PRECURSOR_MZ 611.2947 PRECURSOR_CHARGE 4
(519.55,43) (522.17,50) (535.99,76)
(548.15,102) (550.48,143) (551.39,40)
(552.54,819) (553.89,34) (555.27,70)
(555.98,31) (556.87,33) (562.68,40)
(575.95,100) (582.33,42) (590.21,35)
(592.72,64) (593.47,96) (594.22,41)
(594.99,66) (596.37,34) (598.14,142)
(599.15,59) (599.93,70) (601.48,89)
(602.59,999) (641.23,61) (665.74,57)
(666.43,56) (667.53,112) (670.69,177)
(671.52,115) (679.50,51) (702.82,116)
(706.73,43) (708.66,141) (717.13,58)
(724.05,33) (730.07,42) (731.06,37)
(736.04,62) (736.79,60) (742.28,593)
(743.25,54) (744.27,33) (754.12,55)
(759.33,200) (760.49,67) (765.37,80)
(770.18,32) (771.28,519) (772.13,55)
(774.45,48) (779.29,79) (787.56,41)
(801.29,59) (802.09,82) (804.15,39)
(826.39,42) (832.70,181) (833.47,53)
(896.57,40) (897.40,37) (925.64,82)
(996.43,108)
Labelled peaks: b5 = 522.17 | y12++ = 667.53 | b20+++ = 670.69 | y21+++ or y13-NH3++ = 708.66 | y22+++ = 742.28 | y23+++ or b16-H2O++ = 771.28 | b8 = 779.29 | y16++ = 832.70 | y18++ = 925.64
Assignment: MSTSDAGEGSSVAEHLIAQHSSIK
Estimated confidence: very high
Mods: none
Theoretical neutral mass: 2441.1493 Da
Mass error: +0.2 ppm
Matched intensity: 27%
Order not shown by the fragments: M1-S2, T3-D5, G7-E8, G9-V12, A13-H20, S21-K24

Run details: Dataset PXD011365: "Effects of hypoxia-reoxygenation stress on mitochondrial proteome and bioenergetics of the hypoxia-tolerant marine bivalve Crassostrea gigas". The sample material stems from Magallana gigas. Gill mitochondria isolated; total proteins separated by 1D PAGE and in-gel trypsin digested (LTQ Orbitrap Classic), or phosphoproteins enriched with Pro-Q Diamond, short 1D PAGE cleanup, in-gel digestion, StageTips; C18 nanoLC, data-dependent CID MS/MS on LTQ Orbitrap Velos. Sample details: material: gill mitochondria; extract: phosphoprotein-enriched mitochondrial proteins. Cleaved with trypsin. The fragment scans are low resolution (about ±0.5 m/z).